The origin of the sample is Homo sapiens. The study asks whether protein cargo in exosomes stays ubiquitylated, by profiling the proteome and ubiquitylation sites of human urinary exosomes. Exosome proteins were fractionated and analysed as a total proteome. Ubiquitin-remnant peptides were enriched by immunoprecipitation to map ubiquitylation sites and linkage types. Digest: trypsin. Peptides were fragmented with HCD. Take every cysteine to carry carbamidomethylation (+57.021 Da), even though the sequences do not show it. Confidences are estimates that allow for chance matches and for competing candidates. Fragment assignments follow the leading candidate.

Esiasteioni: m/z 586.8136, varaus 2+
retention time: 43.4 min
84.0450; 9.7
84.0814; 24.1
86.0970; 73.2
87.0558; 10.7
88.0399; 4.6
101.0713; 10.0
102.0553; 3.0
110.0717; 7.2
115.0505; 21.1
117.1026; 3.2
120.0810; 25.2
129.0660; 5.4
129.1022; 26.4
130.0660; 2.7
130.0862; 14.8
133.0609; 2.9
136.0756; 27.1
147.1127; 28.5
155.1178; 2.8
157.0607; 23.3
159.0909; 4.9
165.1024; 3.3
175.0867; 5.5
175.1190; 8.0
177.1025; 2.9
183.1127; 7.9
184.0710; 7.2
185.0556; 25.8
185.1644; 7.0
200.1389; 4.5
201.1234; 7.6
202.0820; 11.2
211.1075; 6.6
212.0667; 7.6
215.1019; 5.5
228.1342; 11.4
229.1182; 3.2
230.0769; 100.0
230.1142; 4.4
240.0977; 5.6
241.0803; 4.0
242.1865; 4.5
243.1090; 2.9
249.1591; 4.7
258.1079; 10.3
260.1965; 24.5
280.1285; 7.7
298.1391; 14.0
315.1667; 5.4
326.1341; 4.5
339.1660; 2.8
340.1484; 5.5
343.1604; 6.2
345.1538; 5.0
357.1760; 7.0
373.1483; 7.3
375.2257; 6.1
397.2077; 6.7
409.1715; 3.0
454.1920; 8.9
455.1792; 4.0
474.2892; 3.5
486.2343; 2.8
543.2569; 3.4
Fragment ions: 147.11 y1 +K | 260.20 y2 +L | 375.23 y3 +D | 474.29 y4 +V | 230.08 b2 +NN(deam) | 343.16 b3 +L | 129.10 y1-H2O | 130.09 y1-NH3 | 242.19 y2-H2O | 212.07 b2-H2O | 326.13 b3-NH3 | 87.06 a1 | 202.08 a2 | 315.17 a3 | 200.14 internal-VQ-CO | 201.12 internal-N(deam)L-CO | 215.10 internal-VD | 228.13 internal-VQ | 229.12 internal-N(deam)L | 230.11 internal-QE-CO | 240.10 internal-QE-H2O | 258.11 internal-QE | 339.17 internal-VQE-H2O | 357.18 internal-VQE | 84.05 immonium E-H2O | 84.08 immonium K-NH3 | 86.10 immonium L/I | 88.04 immonium D | 101.07 immonium Q | 102.06 immonium E
Suggested sequence: NN(deam)LVQEVDLK [moderate, 75%]; else N(deam)NLVQEVDLK [very weak, 25%]
Protein match: Low-density lipoprotein receptor-related protein 2 (LRP2, P98164)
Organism: Homo sapiens